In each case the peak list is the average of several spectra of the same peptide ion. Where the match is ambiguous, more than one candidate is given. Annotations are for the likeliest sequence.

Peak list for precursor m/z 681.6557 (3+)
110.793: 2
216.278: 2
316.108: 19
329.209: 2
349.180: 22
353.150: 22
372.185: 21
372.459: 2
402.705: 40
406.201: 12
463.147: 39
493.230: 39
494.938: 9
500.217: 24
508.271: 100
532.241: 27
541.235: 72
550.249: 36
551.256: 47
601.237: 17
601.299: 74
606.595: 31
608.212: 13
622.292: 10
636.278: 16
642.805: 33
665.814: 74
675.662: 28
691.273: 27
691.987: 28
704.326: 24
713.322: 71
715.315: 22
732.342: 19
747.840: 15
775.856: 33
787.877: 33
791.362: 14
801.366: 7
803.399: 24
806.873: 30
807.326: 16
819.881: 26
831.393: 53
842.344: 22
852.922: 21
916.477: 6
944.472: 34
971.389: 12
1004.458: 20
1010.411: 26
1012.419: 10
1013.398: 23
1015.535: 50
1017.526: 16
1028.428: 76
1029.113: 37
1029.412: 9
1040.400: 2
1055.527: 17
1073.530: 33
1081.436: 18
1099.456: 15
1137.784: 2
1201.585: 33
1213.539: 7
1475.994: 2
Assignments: 316.11 [int GEE], 349.18 [y3], 406.20 [y4], 493.23 [y5], 500.22 [b5-H2O], 508.27 [b10²⁺], 532.24 [y6-H2O], 541.24 [y11-H2O²⁺], 550.25 [y6], 601.24 [b6-H2O], 601.30 [b12²⁺], 665.81 [b13²⁺], 675.66 [precursor-H2O³⁺], 704.33 [y14-NH3²⁺], 713.32 [y7], 732.34 [b7], 775.86 [b15²⁺], 803.40 [a8], 831.39 [b8], 842.34 [y8], 944.47 [b9], 971.39 [y9], 1010.41 [y10-H2O], 1015.54 [b10], 1028.43 [y10], 1081.44 [y11-H2O], 1099.46 [y11], 1201.59 [b12]
Candidate: ADGHHTIVLAGEEYGSGSSR (0.99)
Modified residues: none; Molecular formula: C85H131N27O32; Theoretical neutral mass: 2041.9453 Da; Intensity explained: 60%; Bonds covered: 11 of 19; Order not fixed by the main ion series: A1-I7, S18-R20

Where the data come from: This sample is of Zea mays origin. Which fragmentation method? CID.